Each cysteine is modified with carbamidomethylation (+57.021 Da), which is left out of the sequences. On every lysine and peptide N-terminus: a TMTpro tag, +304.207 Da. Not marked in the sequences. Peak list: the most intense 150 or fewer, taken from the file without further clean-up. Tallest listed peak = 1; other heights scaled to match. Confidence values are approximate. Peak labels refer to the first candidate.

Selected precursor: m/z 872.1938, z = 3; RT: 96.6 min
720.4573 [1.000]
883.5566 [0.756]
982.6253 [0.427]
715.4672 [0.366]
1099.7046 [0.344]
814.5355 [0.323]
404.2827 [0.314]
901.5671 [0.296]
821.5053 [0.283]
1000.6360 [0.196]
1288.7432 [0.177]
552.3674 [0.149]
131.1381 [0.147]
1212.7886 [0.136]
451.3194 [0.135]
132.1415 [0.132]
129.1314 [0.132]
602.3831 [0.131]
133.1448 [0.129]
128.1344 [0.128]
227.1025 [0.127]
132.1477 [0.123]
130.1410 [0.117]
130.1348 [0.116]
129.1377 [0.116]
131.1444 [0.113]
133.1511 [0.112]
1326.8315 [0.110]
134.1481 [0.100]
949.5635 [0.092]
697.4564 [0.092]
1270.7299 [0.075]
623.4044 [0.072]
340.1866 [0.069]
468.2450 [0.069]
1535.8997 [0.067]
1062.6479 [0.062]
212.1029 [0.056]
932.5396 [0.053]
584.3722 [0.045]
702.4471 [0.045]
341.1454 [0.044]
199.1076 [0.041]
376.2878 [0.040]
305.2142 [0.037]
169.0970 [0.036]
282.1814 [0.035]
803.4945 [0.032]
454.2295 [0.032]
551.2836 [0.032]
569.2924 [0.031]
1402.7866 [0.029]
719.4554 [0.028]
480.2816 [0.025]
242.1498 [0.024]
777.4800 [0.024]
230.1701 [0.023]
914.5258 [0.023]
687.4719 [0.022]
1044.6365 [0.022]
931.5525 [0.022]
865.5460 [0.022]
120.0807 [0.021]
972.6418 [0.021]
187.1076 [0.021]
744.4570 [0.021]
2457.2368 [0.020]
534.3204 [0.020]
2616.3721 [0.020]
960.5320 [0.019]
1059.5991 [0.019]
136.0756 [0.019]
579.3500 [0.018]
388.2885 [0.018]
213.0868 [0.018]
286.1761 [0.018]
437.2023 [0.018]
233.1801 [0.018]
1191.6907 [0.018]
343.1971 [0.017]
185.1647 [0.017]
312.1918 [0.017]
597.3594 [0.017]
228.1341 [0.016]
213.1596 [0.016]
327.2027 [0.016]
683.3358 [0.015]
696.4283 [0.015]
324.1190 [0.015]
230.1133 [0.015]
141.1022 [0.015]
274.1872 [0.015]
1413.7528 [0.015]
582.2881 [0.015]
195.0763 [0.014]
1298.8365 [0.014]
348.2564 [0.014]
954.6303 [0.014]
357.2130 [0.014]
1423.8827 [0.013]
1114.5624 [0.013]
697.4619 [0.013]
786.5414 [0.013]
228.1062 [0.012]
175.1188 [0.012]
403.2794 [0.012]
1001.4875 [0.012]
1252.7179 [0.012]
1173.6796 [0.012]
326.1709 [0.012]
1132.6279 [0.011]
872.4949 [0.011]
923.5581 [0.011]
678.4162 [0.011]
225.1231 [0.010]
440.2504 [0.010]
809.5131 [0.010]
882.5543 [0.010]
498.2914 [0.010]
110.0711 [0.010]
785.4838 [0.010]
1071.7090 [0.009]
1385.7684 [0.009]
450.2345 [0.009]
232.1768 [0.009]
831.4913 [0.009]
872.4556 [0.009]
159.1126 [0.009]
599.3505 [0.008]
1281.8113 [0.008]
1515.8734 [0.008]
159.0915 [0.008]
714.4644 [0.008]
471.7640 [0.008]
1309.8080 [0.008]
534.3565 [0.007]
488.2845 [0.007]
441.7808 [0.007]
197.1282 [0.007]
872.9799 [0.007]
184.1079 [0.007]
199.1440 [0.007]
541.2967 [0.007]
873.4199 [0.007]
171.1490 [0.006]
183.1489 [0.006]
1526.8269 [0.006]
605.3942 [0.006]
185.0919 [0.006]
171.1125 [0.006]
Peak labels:
451.32 y1
552.37 y2
623.40 y3
720.46 y4
821.51 y5
949.56 y6
1062.65 y7
1191.69 y8
1288.74 y9
1402.79 y10
1515.87 y11
404.28 b1
602.38 b3
715.47 b4
814.54 b5
901.57 b6
1000.64 b7
1099.70 b8
1212.79 b9
1326.83 b10
1423.88 b11
534.36 y2-H2O
605.39 y3-H2O
702.45 y4-H2O
803.49 y5-H2O
931.55 y6-H2O
932.54 y6-NH3
1044.64 y7-H2O
1173.68 y8-H2O
1270.73 y9-H2O
1385.77 y10-NH3
584.37 b3-H2O
697.46 b4-H2O
883.56 b6-H2O
982.63 b7-H2O
1309.81 b10-NH3
1535.90 b12-NH3
376.29 a1
687.47 a4
786.54 a5
972.64 a7
1071.71 a8
1298.84 a10
141.10 internal PA-CO
159.11 internal VS-CO
169.10 internal PA
171.11 internal PT-CO
171.15 internal VV-CO
184.11 internal NP-CO
185.16 internal LV-CO
187.11 internal VS
199.11 internal PT
199.14 internal VV
212.10 internal NP
213.16 internal LV
227.10 internal PE
228.13 internal IN
230.11 internal QT
242.15 internal LQ
286.18 internal VSV
312.19 internal PTL
327.20 internal VIN
340.19 internal PEL
341.15 internal NPE
343.20 internal LQT
440.25 internal LQTP
454.23 internal INPE
468.25 internal PELQ
498.29 internal PTLVS
569.29 internal PELQT
597.36 internal PTLVSV
305.21 cleaved tag
128.13 tag reporter
129.13 tag reporter
129.14 tag reporter
130.13 tag reporter
130.14 tag reporter
131.14 tag reporter
131.14 tag reporter
132.14 tag reporter
132.15 tag reporter
133.14 tag reporter
133.15 tag reporter
134.15 tag reporter
228.11 internal PE M+1
Call: VPTLVSVVINPELQTPATK [99%]
Mods: only the fixed ones
Mass error: -0.3 ppm
Backbone bonds with an ion: 17 of 18
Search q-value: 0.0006
Organism: Rattus norvegicus
Observed mass: 2613.560 Da
Order not fixed by the main ion series: P2-T3

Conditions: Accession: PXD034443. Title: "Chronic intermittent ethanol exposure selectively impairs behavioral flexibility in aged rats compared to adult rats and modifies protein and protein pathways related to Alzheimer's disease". The sample was sourced from Rattus norvegicus. Conditions of this sample: material: hippocampus; time: aged (70 weeks old at start); tmt mix: ethanol gavage and water gavage rats; fraction: 19. Digestion enzyme: trypsin. Data acquired on Q Exactive HF.